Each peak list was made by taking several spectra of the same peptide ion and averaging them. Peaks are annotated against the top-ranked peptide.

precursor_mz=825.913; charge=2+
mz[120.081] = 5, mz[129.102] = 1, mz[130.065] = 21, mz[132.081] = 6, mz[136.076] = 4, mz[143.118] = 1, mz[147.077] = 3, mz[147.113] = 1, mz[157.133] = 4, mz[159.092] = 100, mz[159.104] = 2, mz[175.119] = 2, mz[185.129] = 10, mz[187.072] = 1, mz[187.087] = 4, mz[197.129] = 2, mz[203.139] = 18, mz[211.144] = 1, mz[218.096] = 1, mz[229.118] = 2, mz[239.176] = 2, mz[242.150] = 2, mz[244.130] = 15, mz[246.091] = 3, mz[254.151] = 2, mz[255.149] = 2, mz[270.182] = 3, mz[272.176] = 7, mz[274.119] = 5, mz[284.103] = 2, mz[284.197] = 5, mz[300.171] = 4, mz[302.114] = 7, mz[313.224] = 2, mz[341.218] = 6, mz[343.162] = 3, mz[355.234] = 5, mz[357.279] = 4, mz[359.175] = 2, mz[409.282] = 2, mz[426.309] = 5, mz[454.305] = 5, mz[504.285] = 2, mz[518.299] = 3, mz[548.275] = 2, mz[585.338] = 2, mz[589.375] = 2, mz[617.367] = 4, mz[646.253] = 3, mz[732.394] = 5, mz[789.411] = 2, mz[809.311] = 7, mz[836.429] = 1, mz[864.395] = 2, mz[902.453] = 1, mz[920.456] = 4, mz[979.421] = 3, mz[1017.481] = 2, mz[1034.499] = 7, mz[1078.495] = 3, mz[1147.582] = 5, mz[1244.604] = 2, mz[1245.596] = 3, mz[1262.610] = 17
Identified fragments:
203.14: y_2 +LA
185.13: b_2 +LA
284.20: b_3 +V
341.22: b_4 +G
454.31: b_5 +L
617.37: b_6 +Y
732.39: b_7 +D
789.41: b_8 +G
920.46: b_9 +M
1034.50: b_10 +N
1147.58: b_11 +L
1262.61: b_12 +D
902.45: b_9-18
1017.48: b_10-17
1244.60: b_12-18
157.13: a_2
313.22: a_4
426.31: a_5
589.38: a_6
218.10: int(MN-28)
229.12: int(LD)
246.09: int(MN)
270.18: int(VGL)
272.18: int(WL-28)
274.12: int(DW-28)
300.17: int(WL)
302.11: int(DW)
343.16: int(NLD)
359.18: int(MNL)
136.08: immonium Y
159.09: immonium W
1245.60: b_12-18 iso1
Matches: {"LAVGLYDGMNLDWLA": "99%"}
Protein match: Tryptophanase (tnaA, P0A853) | Location: 318-332 | Protein's organism: Escherichia coli

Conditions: Material from Escherichia coli was analysed. Method used for fragmentation: HCD.